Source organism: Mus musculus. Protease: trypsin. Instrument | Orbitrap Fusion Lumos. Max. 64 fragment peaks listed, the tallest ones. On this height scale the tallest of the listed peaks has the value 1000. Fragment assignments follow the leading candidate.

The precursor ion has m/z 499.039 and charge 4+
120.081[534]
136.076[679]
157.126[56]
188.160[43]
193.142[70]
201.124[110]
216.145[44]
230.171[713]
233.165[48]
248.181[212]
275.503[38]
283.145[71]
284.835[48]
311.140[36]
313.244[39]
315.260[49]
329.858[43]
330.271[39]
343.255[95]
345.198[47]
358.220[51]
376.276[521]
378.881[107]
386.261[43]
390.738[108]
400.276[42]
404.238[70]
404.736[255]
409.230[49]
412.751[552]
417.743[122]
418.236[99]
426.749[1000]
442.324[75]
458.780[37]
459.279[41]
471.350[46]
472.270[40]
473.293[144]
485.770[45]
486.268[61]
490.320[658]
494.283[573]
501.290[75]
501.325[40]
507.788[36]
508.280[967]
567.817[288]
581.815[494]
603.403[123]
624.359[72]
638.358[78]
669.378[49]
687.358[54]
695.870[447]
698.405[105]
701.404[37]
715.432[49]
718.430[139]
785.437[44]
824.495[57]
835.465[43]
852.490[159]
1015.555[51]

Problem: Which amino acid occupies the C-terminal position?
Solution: The residue is lysine (K).

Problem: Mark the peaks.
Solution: 376.276 is y1, 490.320 is y2, 603.403 is y3, 718.430 is y4, 345.198 is b1, 715.432 is b4, 358.220 is b4++, 852.490 is b5, 426.749 is b5++, 284.835 is b5+++, 1015.555 is b6, 508.280 is b6++, 581.815 is b7++, 638.358 is b8++, 695.870 is b9++, 473.293 is y2-NH3, 701.404 is y4-NH3, 698.405 is b4-NH3, 835.465 is b5-NH3, 417.743 is b5-H2O++, 418.236 is b5-NH3++, 687.358 is b9-NH3++, 824.495 is a5, 283.145 is internal YF-CO, 311.140 is internal YF, 120.081 is F immonium, 136.076 is Y immonium, 230.171 is whole tag

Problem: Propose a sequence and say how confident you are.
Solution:
#1 (+229.16)-DRITHYFIDLNK(+229.16) (0.99)